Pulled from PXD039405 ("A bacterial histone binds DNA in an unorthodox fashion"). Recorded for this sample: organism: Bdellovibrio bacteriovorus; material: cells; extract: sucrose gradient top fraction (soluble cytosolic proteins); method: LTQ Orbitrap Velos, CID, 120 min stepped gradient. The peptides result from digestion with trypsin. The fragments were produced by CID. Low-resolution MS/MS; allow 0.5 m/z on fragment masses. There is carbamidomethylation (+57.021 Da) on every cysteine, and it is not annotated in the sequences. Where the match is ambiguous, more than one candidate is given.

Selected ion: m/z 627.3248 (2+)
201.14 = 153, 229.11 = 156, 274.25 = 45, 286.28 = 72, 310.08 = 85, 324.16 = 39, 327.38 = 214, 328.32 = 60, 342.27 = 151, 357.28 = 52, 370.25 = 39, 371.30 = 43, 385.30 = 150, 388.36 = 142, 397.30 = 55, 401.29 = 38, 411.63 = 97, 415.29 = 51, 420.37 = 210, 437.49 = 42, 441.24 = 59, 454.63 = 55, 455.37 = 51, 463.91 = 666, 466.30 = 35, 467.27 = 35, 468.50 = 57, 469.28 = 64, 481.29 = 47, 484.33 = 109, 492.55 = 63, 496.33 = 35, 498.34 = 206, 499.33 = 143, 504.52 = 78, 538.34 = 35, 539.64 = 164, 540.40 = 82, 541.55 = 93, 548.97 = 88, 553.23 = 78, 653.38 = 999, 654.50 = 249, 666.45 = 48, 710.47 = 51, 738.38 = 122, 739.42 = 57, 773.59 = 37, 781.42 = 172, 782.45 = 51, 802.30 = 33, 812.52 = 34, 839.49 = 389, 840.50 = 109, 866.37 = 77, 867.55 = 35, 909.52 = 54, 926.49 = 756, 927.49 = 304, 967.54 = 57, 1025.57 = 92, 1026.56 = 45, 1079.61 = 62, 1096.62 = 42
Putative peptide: DLVSWHQNVR, confident, 99%
Modified residues: none
Calculated mass: 1252.6313 Da
Matched intensity: 68%
Backbone bonds with an ion: 8 of 9
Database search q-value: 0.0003
Species: Bdellovibrio bacteriovorus
Residues whose order the peaks leave open: D1-L2
Matched peaks:
  653.38 y5
  926.49 y7
  463.91 y7²⁺
  839.49 y6
  927.49 y7 M+1
  654.50 y5 M+1
  327.38 y5²⁺
  420.37 y6²⁺
  498.34 y4-H2O
  229.11 b2
  201.14 a2
  388.36 y3
  738.38 b6
  840.50 y6 M+1
  1025.57 y8
  310.08 b3-H2O
  866.37 b7
  1079.61 b9
  739.42 b6 M+1
  397.30 b4-H2O
  909.52 y7-NH3
  415.29 b4
  1026.56 y8 M+1
  274.25 y2
  371.30 y3-NH3
  370.25 y3-H2O
  867.55 b7 M+1